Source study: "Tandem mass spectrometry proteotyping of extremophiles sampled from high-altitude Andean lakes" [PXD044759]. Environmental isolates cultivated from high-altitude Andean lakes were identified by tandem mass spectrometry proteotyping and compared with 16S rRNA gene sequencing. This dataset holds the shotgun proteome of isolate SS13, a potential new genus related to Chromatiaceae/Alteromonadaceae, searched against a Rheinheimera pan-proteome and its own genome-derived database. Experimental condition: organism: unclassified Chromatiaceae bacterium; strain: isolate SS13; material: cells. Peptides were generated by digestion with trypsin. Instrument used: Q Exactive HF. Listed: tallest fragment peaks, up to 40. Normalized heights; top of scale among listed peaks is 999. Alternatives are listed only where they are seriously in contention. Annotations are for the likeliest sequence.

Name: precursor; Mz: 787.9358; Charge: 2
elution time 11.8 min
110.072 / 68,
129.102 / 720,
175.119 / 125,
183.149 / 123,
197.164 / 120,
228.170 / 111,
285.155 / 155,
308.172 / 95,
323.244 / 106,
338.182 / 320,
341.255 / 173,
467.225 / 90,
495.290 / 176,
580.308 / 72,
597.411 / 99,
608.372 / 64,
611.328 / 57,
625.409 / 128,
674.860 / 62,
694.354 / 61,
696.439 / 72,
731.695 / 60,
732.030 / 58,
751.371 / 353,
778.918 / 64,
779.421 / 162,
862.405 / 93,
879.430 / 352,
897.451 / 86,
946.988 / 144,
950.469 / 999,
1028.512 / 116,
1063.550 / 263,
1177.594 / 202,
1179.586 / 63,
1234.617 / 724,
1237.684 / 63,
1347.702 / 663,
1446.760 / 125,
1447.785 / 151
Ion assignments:
  175.119 y1
  228.170 b2
  285.155 internal-IGN
  323.244 b3-H2O
  338.182 y2
  341.255 b3
  467.225 y3
  495.290 b5-NH3
  580.308 y4
  597.411 a6
  608.372 b6-NH3
  625.409 b6
  694.354 y5
  696.439 b7
  751.371 y6
  779.421 parent-NH3 2+
  862.405 y7-NH3
  879.430 y7
  950.469 y8
  1063.550 y9
  1177.594 y10
  1234.617 y11
  1237.684 b12
  1347.702 y12
  1446.760 y13
Ranking:
1) KVIGNIAQGNIEYR | 0.99
Modifications: none
Chemical formula: C69H115N21O21
Calculated monoisotopic mass: 1573.8576 Da
Precursor mass error: -0.4 ppm
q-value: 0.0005
Neutral mass: 1573.857 Da